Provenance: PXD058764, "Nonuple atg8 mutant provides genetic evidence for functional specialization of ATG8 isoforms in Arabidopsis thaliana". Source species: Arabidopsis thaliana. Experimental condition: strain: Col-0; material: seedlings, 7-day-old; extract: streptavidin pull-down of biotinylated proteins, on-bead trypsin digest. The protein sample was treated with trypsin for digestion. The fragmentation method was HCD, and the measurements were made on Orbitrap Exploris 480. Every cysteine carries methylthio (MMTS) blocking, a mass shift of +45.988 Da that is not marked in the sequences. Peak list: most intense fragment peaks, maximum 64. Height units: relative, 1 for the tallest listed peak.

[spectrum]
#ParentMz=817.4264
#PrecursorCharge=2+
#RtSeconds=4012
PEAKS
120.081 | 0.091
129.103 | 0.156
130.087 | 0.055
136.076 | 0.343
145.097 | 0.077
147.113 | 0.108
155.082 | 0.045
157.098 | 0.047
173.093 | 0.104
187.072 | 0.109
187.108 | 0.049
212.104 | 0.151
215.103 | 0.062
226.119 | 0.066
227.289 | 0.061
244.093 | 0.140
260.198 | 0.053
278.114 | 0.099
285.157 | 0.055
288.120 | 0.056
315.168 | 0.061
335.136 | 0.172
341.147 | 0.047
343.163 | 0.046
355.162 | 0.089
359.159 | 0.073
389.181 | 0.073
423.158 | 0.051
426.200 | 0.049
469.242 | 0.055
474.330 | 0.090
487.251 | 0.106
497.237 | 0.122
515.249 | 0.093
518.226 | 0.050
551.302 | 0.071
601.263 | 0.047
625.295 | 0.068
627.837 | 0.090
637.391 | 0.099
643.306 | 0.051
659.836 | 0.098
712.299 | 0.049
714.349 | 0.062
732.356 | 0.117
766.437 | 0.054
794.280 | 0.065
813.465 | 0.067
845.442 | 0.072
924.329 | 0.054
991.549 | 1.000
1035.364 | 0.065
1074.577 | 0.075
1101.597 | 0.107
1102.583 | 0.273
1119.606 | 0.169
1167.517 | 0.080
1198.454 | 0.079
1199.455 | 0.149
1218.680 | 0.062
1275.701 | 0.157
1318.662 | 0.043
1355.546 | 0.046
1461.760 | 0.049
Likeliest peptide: ATGEGVQPQEYTLIK
How sure: confident, 99%
Mods: none; Chemical formula: C72H116N18O25
Interpreted peaks:
y1-H2O	129.103
y1-NH3	130.087
imm Y	136.076
a2	145.097
y1	147.113
b2-H2O	155.082
int GV	157.098
b2	173.093
int GE	187.072
b3-H2O	212.104
int QP	226.119
int GEG	244.093
y2	260.198
int GVQ	285.157
int TGE	288.120
b4-H2O	341.147
int GEGV	343.163
int PQE	355.162
b4	359.159
y4	474.330
a6	487.251
b6-H2O	497.237
b6	515.249
int PQEY	518.226
y9-H2O++	551.302
b7-H2O	625.295
y5	637.391
b7	643.306
int PQEYTL	732.356
y6	766.437
y8	991.549
y9-H2O	1101.597
y9-NH3	1102.583
y9	1119.606
y10	1218.680
y11	1275.701
y13	1461.760